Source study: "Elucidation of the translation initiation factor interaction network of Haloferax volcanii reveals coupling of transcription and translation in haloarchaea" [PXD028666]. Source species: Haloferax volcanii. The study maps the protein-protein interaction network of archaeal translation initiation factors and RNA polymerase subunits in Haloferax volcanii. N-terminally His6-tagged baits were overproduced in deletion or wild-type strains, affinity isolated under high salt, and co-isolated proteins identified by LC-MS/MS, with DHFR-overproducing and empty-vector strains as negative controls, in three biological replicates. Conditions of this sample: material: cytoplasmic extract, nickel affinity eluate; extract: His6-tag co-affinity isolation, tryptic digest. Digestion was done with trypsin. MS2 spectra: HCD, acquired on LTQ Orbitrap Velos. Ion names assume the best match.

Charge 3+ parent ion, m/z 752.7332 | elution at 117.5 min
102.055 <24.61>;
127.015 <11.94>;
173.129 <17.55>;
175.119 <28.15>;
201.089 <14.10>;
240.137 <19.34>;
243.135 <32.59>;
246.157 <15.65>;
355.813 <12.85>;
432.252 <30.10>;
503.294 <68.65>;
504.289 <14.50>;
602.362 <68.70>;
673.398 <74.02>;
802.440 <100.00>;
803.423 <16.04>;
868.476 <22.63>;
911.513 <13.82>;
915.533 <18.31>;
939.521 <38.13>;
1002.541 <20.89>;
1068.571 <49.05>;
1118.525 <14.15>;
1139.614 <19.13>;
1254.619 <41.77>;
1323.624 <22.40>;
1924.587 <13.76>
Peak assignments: 102.055 -> E immonium | 175.119 -> y1 | 201.089 -> int AE | 243.135 -> b2 | 246.157 -> y2 | 432.252 -> y4 | 503.294 -> y5 | 602.362 -> y6 | 673.398 -> y7 | 802.440 -> y8 | 868.476 -> b8 | 915.533 -> y9 | 939.521 -> b9 | 1002.541 -> y10 | 1068.571 -> b10 | 1139.614 -> b11 | 1254.619 -> b12
Peptide call: LEVLRDAAAEADSLEAVASVAR, probability 99%
Intensity explained: 81%
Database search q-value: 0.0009
Observed mass: 2255.178 Da
Peptide ends: one end was not made by the enzyme